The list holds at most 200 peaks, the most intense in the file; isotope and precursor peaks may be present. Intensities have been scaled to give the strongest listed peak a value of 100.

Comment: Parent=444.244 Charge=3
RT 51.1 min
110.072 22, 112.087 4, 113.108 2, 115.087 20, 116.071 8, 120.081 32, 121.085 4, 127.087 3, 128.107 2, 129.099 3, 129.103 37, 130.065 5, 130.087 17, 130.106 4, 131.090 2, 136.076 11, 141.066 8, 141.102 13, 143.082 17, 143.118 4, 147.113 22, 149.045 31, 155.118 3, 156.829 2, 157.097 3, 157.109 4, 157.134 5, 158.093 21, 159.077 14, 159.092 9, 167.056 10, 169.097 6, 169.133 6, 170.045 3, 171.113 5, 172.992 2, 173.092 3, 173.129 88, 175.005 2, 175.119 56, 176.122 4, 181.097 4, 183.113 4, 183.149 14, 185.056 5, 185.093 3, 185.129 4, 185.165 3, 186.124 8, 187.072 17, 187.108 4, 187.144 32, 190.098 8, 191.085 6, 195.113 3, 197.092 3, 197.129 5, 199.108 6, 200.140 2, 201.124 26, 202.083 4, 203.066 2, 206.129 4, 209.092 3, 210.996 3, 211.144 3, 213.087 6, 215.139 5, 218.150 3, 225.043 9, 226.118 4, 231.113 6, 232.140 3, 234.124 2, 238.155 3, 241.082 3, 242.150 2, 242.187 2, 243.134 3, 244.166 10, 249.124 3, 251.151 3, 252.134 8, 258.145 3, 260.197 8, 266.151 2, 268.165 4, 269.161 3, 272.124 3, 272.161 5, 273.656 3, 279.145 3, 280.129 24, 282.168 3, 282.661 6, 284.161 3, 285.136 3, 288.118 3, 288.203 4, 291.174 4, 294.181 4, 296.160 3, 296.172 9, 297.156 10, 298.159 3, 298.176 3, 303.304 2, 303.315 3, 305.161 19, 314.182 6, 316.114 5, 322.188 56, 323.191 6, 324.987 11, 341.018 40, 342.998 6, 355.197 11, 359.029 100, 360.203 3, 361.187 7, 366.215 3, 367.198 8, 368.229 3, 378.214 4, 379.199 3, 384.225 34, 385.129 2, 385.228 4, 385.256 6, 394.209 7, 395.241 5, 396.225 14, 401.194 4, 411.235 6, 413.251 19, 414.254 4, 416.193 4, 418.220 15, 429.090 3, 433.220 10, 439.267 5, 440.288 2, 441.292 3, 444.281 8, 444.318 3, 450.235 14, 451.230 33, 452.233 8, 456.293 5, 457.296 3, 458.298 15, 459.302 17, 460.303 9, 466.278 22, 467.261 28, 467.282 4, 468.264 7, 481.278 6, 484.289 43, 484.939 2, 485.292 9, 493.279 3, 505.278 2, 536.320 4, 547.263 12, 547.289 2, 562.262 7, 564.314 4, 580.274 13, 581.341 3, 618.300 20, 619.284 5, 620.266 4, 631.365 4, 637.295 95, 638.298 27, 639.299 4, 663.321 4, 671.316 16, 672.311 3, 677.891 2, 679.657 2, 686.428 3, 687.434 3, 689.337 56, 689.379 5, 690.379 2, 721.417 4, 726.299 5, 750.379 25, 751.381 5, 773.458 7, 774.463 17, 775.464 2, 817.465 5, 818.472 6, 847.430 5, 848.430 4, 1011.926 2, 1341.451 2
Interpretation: (cam)-QKVAPLGEEFR
Match probability: 0.50
Other candidates: QK(cam)VAPLGEEFR, 0.20; none of these, 0.30
Measured neutral mass: 1329.710 Da
Peak identities (best match): 637.295 (y5+), 175.119 (y1+), 322.188 (y2+), 484.289 (b4+), 451.230 (y3+), 120.081 (F immonium), 467.261 (b4-NH3+), 638.298 (y5+ 13C), 750.379 (y6+), 466.278 (b4-H2O+), 158.093 (a1+), 305.161 (y2-NH3+), 413.251 (b3+), 396.225 (b3-NH3+), 580.274 (y4+), 297.156 (b2-NH3+), 433.220 (y3-H2O+), 296.172 (b2-H2O+), 485.292 (b4+ 13C), 452.233 (y3+ 13C), 562.262 (y4-H2O+), 468.264 (b4-NH3+ 13C), 282.661 (b5-NH3++), 314.182 (b2+), 323.191 (y2+ 13C), 385.256 (a3+), 316.114 (int. GEE), 847.430 (y7+), 751.381 (y6+ 13C), 619.284 (y5-H2O+), 395.241 (b3-H2O+), 456.293 (a4+), 112.087 (R-NH3 immonium), 291.174 (b5++), 414.254 (b3+ 13C), 467.282 (b4-H2O+ 13C), 176.122 (y1+ 13C), 564.314 (b5-NH3+), 620.266 (y5-NH3+), 639.299 (y5+ 13C2), 121.085 (F immonium 13C), 226.118 (y3++), 848.430 (y7+ 13C), 268.165 (int. VAP), 157.109 (y1-H2O+), 581.341 (b5+), 298.159 (b2-NH3+ 13C), 457.296 (a4+ 13C), 282.168 (b5-H2O++)

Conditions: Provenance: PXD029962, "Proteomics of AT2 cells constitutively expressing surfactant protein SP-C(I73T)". The biological material was derived from Mus musculus. Sample conditions: strain: C57BL/6J; material: isolated lung alveolar type 2 cells; genotype: Sftpc I73T knock-in with Emc3 deletion in AT2 cells (I73T/CreERT;Emc3 flox/flox). Proteins were subjected to digestion with trypsin. MS2 spectra: HCD, acquired on Q Exactive HF.